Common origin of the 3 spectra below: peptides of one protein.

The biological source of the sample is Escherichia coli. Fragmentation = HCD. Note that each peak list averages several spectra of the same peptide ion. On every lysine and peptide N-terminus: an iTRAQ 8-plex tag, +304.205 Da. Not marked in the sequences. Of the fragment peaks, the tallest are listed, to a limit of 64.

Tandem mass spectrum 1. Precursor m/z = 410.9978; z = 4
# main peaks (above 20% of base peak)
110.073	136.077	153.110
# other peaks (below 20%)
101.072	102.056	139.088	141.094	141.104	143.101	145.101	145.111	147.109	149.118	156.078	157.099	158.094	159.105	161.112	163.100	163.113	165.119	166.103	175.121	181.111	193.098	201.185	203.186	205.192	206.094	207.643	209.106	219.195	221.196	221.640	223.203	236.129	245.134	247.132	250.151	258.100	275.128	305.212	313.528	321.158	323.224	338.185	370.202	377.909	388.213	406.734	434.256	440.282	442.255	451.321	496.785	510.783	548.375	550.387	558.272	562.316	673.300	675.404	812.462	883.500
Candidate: EQIHAHAVK, probability 0.99
Assignments: 101.072 -> immonium Q, 102.056 -> immonium E, 110.073 -> immonium H, 305.212 -> tag ion, 406.734 -> b_4++, 434.256 -> b_1, 442.255 -> b_5++, 451.321 -> y_1, 510.783 -> b_6++, 550.387 -> y_2, 562.316 -> b_2, 675.404 -> b_3, 812.462 -> b_4, 883.500 -> b_5

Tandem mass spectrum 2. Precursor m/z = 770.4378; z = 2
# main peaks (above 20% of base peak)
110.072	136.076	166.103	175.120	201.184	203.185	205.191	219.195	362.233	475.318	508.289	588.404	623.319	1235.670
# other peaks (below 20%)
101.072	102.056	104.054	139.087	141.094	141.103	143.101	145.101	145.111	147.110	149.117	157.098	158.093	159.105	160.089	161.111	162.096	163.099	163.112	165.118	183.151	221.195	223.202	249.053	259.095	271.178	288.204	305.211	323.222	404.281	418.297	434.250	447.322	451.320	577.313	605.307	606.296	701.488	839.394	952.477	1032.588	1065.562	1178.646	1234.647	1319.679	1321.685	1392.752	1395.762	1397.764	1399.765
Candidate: GLLLSEN(+0.98)GYLR, probability 0.99
Assignments: 102.056 -> immonium E, 136.076 -> immonium Y, 158.093 -> y_1-NH3, 175.120 -> y_1, 271.178 -> y_2-NH3, 288.204 -> y_2, 305.211 -> tag ion, 362.233 -> b_1, 447.322 -> a_2, 475.318 -> b_2, 508.289 -> y_4, 588.404 -> b_3, 606.296 -> y_5-NH3, 623.319 -> y_5, 701.488 -> b_4, 839.394 -> y_7, 952.477 -> y_8, 1032.588 -> b_7, 1065.562 -> y_9, 1178.646 -> y_10

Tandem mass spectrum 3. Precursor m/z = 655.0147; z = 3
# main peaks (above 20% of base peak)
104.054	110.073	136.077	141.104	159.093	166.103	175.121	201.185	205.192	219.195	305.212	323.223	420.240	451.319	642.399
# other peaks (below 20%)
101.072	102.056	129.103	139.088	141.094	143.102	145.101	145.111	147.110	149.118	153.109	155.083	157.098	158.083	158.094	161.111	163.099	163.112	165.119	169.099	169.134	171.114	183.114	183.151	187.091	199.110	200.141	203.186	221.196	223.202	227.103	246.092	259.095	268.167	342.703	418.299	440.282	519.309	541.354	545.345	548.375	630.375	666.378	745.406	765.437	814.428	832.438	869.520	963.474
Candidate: DPLN(+0.98)SMMNIPAVLSR, probability 0.99
Assignments: 104.054 -> immonium M, 158.094 -> y_1-NH3, 175.121 -> y_1, 268.167 -> internal PAV, 305.212 -> tag ion, 420.240 -> b_1, 545.345 -> y_5, 630.375 -> b_3, 642.399 -> y_6, 745.406 -> b_4, 814.428 -> b_5-H2O, 832.438 -> b_5, 869.520 -> y_8, 963.474 -> b_6

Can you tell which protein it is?
NADH-quinone oxidoreductase subunit L (nuoL, P33607).

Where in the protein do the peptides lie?
EQIHAHAVK (441-449), DPLNSMMNIPAVLSR (563-577), GLLLSENGYLR (582-592).

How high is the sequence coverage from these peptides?
The peptides include 35 of the 613 residues of the protein (6%).